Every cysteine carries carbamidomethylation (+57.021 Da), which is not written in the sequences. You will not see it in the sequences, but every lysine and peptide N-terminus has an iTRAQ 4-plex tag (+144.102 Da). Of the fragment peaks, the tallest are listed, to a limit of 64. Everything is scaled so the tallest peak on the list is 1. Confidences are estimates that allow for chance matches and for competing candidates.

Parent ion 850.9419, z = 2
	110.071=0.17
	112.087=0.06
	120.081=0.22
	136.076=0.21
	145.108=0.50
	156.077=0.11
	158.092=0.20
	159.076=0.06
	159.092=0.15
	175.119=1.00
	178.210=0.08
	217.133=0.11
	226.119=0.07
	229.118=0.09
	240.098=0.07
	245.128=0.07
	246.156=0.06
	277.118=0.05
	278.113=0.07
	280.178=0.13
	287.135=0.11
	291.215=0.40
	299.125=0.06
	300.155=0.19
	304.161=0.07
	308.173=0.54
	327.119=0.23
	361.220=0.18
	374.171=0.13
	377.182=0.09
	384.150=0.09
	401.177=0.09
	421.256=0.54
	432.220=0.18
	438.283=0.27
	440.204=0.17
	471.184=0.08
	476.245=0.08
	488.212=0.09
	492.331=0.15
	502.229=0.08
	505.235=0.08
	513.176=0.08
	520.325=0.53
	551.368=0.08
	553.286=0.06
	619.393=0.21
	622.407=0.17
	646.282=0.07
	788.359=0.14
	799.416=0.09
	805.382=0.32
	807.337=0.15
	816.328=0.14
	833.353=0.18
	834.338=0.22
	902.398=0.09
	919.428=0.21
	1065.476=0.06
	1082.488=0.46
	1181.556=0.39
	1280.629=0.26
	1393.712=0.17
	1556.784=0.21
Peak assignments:
y1 +R	175.119
y2 +E	304.161
y3 +Q	432.220
y6 +PFE	805.382
y7 +N	919.428
y8 +Y	1082.488
y9 +V	1181.556
y10 +V	1280.629
y11 +L	1393.712
b1 +Y	308.173
b2 +L	421.256
b3 +V	520.325
b4 +V	619.393
y1-NH3	158.092
y2-NH3	287.135
y6-NH3	788.359
y7-NH3	902.398
a1	280.178
a3	492.331
PF-CO internal	217.133
PF internal	245.128
FE internal	277.118
YN internal	278.113
PFE internal	374.171
VYN internal	377.182
NPFE internal	488.212
PFEQ internal	502.229
immonium R-NH3	112.087
immonium F	120.081
immonium Y	136.076
tag ion	145.108
Sequence: YLVVYNPFEQER
Estimated confidence: 99%
Runners-up: none found
Modified residues: only the fixed ones
Cleavages seen: 9 of 11
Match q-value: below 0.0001
Protein: Alpha-mannosidase 2 (Man2a1, P27046)
Residues the ladder does not order: P7-E9

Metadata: This one is from Mus musculus. Sample details: material: sperm; itraq mix: Cmtm4 knockout and wild type. The digest was prepared with trypsin. Acquisition was done on Q Exactive.